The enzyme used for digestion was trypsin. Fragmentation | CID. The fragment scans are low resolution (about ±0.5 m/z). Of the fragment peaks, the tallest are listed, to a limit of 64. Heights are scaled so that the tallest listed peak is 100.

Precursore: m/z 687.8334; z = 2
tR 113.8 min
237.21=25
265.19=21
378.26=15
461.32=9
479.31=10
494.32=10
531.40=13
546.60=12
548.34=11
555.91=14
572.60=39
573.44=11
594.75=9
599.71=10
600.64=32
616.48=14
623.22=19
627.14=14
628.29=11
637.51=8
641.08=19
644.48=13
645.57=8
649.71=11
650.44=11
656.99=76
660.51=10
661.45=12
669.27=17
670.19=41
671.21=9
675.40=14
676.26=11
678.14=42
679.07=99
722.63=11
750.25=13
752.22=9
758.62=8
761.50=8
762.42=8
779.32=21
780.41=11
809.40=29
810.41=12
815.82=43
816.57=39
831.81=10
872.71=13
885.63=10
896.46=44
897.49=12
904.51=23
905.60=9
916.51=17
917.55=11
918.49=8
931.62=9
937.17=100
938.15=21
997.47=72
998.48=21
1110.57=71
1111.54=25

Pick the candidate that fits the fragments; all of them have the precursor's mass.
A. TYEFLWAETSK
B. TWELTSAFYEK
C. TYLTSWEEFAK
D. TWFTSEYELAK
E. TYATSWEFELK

C, namely TYLTSWEEFAK.

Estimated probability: 99%
Fragment assignments: 237.21 (a2), 265.19 (b2), 378.26 (b3), 461.32 (b4-H2O), 479.31 (b4), 494.32 (y4), 548.34 (b5-H2O), 555.91 (y9++), 623.22 (y5), 637.51 (y10++), 679.07 (precursor-H2O++), 809.40 (y6), 810.41 (y6 isotope), 896.46 (y7), 897.49 (y7 isotope), 997.47 (y8), 998.48 (y8 isotope), 1110.57 (y9), 1111.54 (y9 isotope)